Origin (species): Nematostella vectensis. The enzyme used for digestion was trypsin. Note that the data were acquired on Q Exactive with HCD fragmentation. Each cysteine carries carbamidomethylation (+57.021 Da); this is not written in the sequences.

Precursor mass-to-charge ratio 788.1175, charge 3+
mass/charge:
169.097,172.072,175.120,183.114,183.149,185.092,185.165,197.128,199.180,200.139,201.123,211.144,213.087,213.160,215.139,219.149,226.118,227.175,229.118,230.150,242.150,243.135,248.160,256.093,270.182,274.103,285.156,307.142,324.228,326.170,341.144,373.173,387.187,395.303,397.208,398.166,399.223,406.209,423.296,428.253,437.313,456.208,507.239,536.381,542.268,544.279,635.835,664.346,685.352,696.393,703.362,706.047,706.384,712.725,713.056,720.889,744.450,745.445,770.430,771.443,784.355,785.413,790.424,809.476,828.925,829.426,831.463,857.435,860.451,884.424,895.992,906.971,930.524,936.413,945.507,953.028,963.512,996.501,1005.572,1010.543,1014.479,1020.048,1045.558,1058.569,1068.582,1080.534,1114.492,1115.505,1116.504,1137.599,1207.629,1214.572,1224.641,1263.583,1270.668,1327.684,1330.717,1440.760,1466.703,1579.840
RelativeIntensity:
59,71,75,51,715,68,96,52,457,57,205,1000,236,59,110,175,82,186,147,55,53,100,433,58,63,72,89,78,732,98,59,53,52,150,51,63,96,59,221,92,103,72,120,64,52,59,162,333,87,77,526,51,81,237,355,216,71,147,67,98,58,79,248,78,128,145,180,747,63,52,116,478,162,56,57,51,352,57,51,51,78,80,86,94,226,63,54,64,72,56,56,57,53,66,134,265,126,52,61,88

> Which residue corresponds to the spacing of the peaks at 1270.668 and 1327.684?
The interval measures 57.016 and matches glycine (G), residue mass 57.021.

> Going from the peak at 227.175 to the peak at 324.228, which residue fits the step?
Taking the difference yields 97.053, in agreement with proline (P), residue mass 97.053.

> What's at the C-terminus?
K (lysine).

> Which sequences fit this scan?
  IIPLLVGSEIGPQDVKPVSGDTK (confidence 90%)

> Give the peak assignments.
183.149 (IP-CO internal); 185.165 (LV-CO internal); 197.128 (PV internal); 199.180 (a2); 211.144 (IP internal); 213.160 (LV internal); 215.139 (EI-CO internal); 226.118 (PQ internal); 227.175 (b2); 230.150 (y2-H2O); 243.135 (EI internal); 248.160 (y2); 256.093 (GSE-H2O internal); 270.182 (LVG internal); 274.103 (GSE internal); 324.228 (b3); 341.144 (PQD internal); 373.173 (VGSE internal); 387.187 (GSEI internal); 397.208 (EIGP internal); 398.166 (GPQD internal); 423.296 (PLLV internal); 437.313 (b4); 456.208 (PVSGD internal); 507.239 (y5); 635.835 (y12^2); 664.346 (y13^2); 685.352 (y7-H2O); 703.362 (y7); 712.725 (y21^3); 713.056 (y21^3+i); 720.889 (y14^2); 785.413 (y15^2); 828.925 (y16^2); 829.426 (y16^2+i); 831.463 (y8); 857.435 (y17^2); 906.971 (y18^2); 930.524 (y9); 963.512 (y19^2); 1020.048 (y20^2); 1045.558 (y10); 1068.582 (y21^2); 1270.668 (y12); 1327.684 (y13); 1440.760 (y14)